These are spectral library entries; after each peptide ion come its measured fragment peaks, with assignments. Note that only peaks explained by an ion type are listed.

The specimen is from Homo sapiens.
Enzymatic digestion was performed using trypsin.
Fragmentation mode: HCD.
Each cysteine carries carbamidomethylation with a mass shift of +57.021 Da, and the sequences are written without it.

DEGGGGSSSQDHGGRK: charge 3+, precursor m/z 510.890
[
643.796: 100 [y14²⁺]
217.082: 80 [a2]
245.077: 39 [b2]
586.772: 26 [y12²⁺]
615.281: 23 [y13²⁺]
554.316: 22 [y5]
634.791: 17 [y14-H2O²⁺]
486.238: 15 [y9²⁺]
529.752: 10 [y10²⁺]
417.257: 10 [y4]
102.055: 10 [Imm-E]
558.760: 8 [y11²⁺ 13C]
558.258: 8 [y11²⁺]
884.435: 7 [y8]
115.051: 5 [internal GG]
669.339: 5 [y6]
129.102: 4 [y1-H2O]
112.087: 4 [Imm-R-NH3]
110.072: 4 [Imm-H]
549.258: 3 [y11-H2O²⁺]
147.113: 3 [y1]
606.779: 3 [y13-NH3²⁺]
202.082: 2 [internal GGS]
]
How sure: 99%